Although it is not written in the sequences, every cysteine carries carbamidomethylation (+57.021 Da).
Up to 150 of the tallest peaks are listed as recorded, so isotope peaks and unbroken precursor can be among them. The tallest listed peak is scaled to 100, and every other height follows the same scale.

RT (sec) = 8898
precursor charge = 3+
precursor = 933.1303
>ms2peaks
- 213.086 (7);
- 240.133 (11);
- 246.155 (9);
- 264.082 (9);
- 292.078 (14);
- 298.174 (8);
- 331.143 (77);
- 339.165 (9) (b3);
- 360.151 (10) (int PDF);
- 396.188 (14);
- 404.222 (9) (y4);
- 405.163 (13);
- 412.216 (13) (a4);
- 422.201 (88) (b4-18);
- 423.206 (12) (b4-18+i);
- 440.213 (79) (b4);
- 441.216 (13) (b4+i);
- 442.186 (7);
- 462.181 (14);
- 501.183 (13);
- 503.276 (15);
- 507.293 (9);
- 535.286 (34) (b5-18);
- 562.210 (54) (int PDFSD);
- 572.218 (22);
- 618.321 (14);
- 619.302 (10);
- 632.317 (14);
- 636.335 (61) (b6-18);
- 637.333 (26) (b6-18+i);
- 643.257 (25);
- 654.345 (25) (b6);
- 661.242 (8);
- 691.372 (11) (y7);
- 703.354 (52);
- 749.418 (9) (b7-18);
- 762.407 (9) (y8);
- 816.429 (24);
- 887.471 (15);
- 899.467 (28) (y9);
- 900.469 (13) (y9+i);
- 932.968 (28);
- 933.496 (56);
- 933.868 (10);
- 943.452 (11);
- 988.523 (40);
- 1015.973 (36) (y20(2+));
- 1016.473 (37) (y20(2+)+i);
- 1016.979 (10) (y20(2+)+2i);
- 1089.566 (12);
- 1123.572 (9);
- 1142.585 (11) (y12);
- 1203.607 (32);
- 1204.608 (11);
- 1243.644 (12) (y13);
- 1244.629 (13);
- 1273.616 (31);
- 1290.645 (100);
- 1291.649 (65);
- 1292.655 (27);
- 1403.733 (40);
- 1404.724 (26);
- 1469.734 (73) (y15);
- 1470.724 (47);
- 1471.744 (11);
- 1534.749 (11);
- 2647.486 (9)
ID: (pyro)-QLNTITLPDFSDPETGSVHATSVAASR [probable]
PTMs: cyclisation to pyroglutamate on the N-terminus
Precursor mass error: +4.4 ppm
Bond coverage: 11 of 26
Protein's organism: Mus musculus
Order not fixed by the main ion series: Q1-N3, I5-T6, P8-D12, P13-E14, G16-V18, T21-V23, A24-R27

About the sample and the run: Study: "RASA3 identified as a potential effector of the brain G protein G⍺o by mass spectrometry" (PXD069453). Organism(s): Mus musculus. Sample details: material: whole brain lysate immunoprecipitate; treatment: anti-Gαo IP, GTPγS; dose: 100 µM nucleotide; extract: gel plug in-gel tryptic digest. Protein cleavage by trypsin. The mass spectrometer was Q Exactive Plus.